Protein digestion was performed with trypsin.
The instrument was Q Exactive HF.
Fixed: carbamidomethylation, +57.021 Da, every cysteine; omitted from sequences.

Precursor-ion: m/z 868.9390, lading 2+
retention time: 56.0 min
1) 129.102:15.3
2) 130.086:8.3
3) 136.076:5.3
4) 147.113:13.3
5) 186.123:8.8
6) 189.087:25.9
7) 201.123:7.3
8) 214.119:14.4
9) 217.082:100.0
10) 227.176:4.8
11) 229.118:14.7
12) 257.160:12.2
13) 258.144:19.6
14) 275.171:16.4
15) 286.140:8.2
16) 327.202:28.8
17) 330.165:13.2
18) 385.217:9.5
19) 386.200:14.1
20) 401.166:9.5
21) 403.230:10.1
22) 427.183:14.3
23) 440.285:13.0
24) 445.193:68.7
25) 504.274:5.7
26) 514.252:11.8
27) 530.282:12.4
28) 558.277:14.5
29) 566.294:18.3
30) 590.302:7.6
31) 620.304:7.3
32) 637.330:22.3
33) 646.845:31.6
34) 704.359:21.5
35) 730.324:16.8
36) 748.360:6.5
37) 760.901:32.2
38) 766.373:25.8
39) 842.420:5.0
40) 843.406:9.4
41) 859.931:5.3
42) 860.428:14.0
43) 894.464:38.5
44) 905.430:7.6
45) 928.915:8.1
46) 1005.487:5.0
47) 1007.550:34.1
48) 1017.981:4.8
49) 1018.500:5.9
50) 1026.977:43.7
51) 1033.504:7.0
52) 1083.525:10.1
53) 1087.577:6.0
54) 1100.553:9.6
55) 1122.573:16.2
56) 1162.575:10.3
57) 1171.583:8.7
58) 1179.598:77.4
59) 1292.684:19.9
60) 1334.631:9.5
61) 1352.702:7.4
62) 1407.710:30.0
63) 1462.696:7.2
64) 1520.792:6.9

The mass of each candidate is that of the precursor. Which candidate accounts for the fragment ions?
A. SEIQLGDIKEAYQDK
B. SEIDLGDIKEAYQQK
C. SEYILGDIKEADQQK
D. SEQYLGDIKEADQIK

B
Number of matched b and y ions: 7 for A, 27 for B, 9 for C and 5 for D.

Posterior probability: 99%
Annotated peaks:
ion	m/z
y1	147.11
y2	275.17
y3	403.23
y4	566.29
y5	637.33
y6	766.37
y7	894.46
y8	1007.55
y8^2	504.27
y9	1122.57
y10	1179.60
y10^2	590.30
y11	1292.68
y11^2	646.85
y12	1407.71
y12^2	704.36
y13	1520.79
y13^2	760.90
b2	217.08
b3	330.17
b4	445.19
b5	558.28
b7	730.32
b8	843.41
b10	1100.55
b11	1171.58
b13	1462.70
y1-H2O	129.10
y1-NH3	130.09
y2-H2O	257.16
y2-NH3	258.14
y3-H2O	385.22
y3-NH3	386.20
y5-NH3	620.30
y6-H2O	748.36
y10-NH3	1162.58
b4-H2O	427.18
b10-NH3	1083.53
a2	189.09
a5	530.28
precursor-H2O^2	859.93
precursor-NH3^2	860.43
int. ID-CO	201.12
int. ID	229.12
int. DLG	286.14
int. DLGD	401.17
Imm-Y	136.08